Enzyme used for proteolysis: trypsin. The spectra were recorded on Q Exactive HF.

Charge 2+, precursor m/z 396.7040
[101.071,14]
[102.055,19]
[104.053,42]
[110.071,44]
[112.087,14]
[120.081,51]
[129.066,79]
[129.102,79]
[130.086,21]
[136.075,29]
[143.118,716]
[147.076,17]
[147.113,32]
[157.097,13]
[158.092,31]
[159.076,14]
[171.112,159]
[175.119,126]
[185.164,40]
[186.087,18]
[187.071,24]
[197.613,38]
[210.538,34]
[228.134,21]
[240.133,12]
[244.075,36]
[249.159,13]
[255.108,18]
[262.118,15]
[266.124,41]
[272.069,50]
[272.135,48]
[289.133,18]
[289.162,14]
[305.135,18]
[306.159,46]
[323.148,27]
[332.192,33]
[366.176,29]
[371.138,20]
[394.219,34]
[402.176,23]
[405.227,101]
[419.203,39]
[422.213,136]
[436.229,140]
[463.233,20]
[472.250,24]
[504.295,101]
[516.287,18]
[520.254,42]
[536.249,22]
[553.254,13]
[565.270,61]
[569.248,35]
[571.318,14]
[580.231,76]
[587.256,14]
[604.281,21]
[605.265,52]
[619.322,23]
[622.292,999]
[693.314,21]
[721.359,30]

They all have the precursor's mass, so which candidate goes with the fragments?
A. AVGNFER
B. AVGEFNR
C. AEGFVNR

B
Matched b and y ion counts: 6 for A, 8 for B and 3 for C.

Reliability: 0.99
Marked peaks:
102.055: imm. E
112.087: imm. R-NH3
120.081: imm. F
129.102: internal-VG-CO
143.118: a2
157.097: internal-VG
158.092: y1-NH3
159.076: internal-GE-CO
171.112: b2
175.119: y1
187.071: internal-GE
228.134: b3
262.118: internal-FN
272.135: y2-NH3
289.162: y2
419.203: y3-NH3
436.229: y3
565.270: y4
604.281: y5-H2O
605.265: y5-NH3
622.292: y5
721.359: y6